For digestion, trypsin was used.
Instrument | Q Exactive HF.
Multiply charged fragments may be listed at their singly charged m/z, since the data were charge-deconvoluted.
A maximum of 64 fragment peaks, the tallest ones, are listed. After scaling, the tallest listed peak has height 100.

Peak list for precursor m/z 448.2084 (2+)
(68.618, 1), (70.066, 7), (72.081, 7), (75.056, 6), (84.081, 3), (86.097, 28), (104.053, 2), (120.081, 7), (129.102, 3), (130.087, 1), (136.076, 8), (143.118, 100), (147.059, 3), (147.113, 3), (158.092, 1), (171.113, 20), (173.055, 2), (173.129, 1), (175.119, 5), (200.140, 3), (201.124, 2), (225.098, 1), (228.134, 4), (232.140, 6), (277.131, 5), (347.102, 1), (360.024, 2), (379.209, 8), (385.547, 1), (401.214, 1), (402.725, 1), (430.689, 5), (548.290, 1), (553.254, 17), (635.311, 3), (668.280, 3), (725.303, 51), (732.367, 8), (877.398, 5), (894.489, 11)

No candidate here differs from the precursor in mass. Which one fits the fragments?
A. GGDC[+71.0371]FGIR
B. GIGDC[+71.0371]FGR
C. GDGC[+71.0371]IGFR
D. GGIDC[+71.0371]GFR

The peptide is GIGDC[+71.0371]FGR (B). Ion types: b and y; matched: 1 for A, 9 for B, 3 for C and 6 for D.

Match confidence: probable, 90%
Fragment annotation: 175.119 is y1, 232.140 is y2, 379.209 is y3, 553.254 is y4, 277.131 is y4++, 668.280 is y5, 725.303 is y6, 171.113 is b2, 228.134 is b3, 158.092 is y1-NH3, 143.118 is a2, 200.140 is a3, 173.055 is GD internal, 347.102 is GDC[+71.0371] internal, 86.097 is imm(L/I), 120.081 is imm(F)